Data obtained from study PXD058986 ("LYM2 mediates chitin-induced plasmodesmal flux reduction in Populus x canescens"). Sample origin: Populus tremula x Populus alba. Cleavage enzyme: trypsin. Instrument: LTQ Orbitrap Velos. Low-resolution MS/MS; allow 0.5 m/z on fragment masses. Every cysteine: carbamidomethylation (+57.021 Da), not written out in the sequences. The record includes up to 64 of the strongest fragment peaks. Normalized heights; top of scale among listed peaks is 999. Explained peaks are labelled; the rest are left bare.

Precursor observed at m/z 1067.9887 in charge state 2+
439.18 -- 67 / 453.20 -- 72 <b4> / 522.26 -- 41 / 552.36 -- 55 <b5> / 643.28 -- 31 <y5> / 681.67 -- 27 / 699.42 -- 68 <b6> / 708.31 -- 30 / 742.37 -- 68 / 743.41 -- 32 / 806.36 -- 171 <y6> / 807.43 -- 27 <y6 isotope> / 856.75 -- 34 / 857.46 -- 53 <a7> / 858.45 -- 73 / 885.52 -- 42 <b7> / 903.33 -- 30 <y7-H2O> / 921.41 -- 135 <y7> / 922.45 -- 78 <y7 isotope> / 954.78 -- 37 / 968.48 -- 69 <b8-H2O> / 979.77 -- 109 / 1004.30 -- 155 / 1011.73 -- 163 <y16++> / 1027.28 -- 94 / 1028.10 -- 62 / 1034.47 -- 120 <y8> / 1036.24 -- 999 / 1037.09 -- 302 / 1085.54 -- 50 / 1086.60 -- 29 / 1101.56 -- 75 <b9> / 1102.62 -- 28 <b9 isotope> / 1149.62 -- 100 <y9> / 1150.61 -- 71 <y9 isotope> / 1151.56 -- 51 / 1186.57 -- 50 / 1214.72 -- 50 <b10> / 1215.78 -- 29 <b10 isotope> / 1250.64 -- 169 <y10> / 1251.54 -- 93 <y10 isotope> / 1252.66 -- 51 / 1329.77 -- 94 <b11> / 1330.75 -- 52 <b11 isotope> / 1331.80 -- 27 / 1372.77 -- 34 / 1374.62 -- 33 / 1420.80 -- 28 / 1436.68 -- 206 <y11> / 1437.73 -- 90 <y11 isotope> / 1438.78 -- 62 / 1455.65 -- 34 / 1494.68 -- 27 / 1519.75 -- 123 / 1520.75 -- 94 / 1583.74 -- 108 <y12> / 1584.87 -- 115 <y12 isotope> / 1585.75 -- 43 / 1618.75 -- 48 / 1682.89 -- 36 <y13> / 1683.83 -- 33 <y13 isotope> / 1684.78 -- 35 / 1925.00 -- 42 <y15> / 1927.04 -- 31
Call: IPLEVM(ox)WTDIDYM(ox)DAYK
How sure: 0.99
Formula: C97H143N19O31S2 | Calculated monoisotopic mass: 2133.9639 Da | Mass error: -0.5 ppm | Bonds covered: 11 of 16 | Observed mass: 2133.963 Da